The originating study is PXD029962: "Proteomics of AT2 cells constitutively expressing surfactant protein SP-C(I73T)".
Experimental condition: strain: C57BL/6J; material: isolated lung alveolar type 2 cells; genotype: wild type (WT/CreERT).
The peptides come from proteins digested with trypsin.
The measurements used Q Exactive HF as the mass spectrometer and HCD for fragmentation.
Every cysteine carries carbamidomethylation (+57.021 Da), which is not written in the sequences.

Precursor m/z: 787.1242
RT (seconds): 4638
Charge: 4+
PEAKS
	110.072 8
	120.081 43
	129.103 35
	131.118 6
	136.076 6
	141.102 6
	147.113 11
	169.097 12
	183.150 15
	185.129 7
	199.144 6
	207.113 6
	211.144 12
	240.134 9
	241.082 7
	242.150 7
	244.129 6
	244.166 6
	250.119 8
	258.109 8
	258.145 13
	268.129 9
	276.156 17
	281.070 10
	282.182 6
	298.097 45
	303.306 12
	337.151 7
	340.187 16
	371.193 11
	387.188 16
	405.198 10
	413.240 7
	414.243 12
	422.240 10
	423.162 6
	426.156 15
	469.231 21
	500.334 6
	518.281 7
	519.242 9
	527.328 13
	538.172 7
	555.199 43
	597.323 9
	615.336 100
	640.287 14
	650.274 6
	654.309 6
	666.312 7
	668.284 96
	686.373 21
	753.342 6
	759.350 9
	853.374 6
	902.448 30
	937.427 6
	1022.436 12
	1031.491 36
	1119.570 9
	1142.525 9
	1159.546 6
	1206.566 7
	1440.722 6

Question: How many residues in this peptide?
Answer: Peptide length = 28 residues.

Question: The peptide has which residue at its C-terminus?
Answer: It is lysine (K).

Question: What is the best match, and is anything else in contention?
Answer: CHQELPSTSFSSDKTPALQEDTAPLEEK - very strong, 99%

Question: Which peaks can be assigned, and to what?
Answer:
- y1 +K, 147.113
- y2 +E, 276.156
- y3 +E, 405.198
- y4 +L, 518.281
- y5 +P, 615.336
- y6 +A, 686.373
- y8 +DT, 902.448
- y9 +E, 1031.491
- y10 +Q, 1159.546
- y13 +PAL, 1440.722
- b2 +CH, 298.097
- b3 +Q, 426.156
- b4 +E, 555.199
- b5 +L, 668.284
- b15++, 853.374
- b17++ +PA, 937.427
- y1-H2O, 129.103
- y2-H2O, 258.145
- y3-H2O, 387.188
- y5-H2O, 597.323
- y10-NH3, 1142.525
- b4-NH3, 538.172
- b5-H2O, 650.274
- b9-H2O, 1022.436
- a5, 640.287
- int. PA-CO, 141.102
- int. PA, 169.097
- int. LP-CO, 183.150
- int. AL, 185.129
- int. LP, 211.144
- int. LQ, 242.150
- int. DK, 244.129
- int. QE, 258.109
- int. PAL, 282.182
- int. ELP, 340.187
- int. QEL, 371.193
- int. PLEE, 469.231
- int. PALQED, 654.309
- imm H, 110.072
- imm F, 120.081

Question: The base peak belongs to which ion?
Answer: The annotation at m/z 615.336 is y5, which stands for the last 5 residues (PLEEK), charge 1+.

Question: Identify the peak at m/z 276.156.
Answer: That peak, m/z 276.156, is y2: the last 2 residues (EK), charge 1+.

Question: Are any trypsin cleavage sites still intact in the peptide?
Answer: The peptide has 1, after K14.

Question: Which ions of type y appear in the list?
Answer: y1, y2, y3, y4, y5, y6, y8, y9, y10 and y13.